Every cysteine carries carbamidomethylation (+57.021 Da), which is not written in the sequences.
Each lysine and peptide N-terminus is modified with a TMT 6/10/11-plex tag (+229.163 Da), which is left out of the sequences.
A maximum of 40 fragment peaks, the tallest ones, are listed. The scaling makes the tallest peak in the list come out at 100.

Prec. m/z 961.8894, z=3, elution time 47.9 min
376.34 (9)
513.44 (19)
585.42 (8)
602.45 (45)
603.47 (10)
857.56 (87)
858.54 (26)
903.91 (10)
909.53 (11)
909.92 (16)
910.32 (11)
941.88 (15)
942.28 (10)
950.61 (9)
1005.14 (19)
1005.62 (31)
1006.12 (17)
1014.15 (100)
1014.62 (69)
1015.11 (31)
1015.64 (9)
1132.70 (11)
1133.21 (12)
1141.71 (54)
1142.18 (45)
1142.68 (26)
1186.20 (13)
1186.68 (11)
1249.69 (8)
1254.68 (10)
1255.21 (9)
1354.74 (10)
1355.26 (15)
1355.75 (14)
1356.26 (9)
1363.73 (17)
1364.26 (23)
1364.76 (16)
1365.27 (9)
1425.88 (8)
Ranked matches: {"RTDSLSSLRPIKVDSQEHK": 0.90}
Molecular formula: C116[13C]12H218N33[15N]3O38 | Theoretical neutral mass: 2882.6546 Da | Explained intensity: 48% | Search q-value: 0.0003 | Neutral mass: 2882.646 Da | Residues whose order the peaks leave open: T2-D3, S4-D14, S15-E17
Annotated peaks:
  376.34 y1
  513.44 y2
  857.56 y5
  1141.71 y16^2+
  1249.69 y18^2+
  602.45 b3
  1014.15 b14^2+
  1186.20 b17^2+
  1254.68 b18^2+
  1132.70 y16-H2O^2+
  585.42 b3-NH3
  1005.14 b14-H2O^2+
  603.47 b3 13C
  858.54 y5 13C

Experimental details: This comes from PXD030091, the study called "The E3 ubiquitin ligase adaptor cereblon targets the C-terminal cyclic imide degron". Organisms in this study: Homo sapiens and Bos taurus. Sample details: material: eye lens; extract: tryptic peptides, high-pH reversed-phase fraction; fraction: 4. The enzyme used for digestion was trypsin. Precursors were fragmented using CID; instrument: Orbitrap Fusion Lumos. Fragment masses are of low resolution, good to about 0.5 m/z.